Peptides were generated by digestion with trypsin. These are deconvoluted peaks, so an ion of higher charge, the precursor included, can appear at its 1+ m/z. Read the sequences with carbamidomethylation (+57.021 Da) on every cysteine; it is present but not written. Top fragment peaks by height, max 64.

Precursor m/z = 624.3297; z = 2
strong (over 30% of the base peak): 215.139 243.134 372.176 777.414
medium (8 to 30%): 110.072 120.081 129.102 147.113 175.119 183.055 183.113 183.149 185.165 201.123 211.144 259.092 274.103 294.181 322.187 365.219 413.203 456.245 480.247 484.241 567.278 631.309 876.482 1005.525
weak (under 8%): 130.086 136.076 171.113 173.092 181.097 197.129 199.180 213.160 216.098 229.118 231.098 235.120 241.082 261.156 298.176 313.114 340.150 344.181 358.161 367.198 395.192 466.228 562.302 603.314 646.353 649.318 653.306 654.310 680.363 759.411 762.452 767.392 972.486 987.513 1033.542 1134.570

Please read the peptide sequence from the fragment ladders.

A precursor at m/z 624.3297 with charge 2+ means a neutral mass of 1246.645 Da.

y series (read from the C-terminus; start 19.018, water plus a proton):
y1 147.113: +128.095 = K
y2 294.181: +147.068 = F
y3 365.219: +71.038 = A
y4 480.247: +115.028 = D
y5 567.278: +87.031 = S
y6 680.363: +113.085 = L/I
y7 777.414: +97.051 = P
y8 876.482: +99.068 = V
y9 1005.525: +129.043 = E
y10 1134.570: +129.045 = E
Step from the final y ion to the whole peptide (MH+): 113.08 = L/I

b ions: N-terminus first, starting mass one proton (1.007):
b2 243.134: +242.127 = a mass that would fit E + L/I, or K + N
b3 372.176: +129.042 = E

Peptide: IEEVPLSDAFK | calculated mass: 1246.645 Da. The mass differences alone cannot distinguish L from I.

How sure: almost certain
Marked peaks: 120.081 immonium F, 129.102 y1-H2O, 130.086 y1-NH3, 147.113 y1, 183.113 int LS-H2O, 183.149 int PL-CO, 197.129 int VP, 201.123 int LS, 211.144 int PL, 215.139 a2, 229.118 int EV, 231.098 int EE-CO, 241.082 int EE-H2O, 243.134 b2, 259.092 int EE, 274.103 int SDA, 294.181 y2, 298.176 int PLS, 340.150 int EEV-H2O, 344.181 a3, 358.161 int EEV, 365.219 y3, 372.176 b3, 413.203 int PLSD, 480.247 y4, 484.241 int PLSDA, 567.278 y5, 631.309 int PLSDAF, 680.363 y6, 759.411 y7-H2O, 777.414 y7, 876.482 y8, 987.513 y9-H2O, 1005.525 y9, 1134.570 y10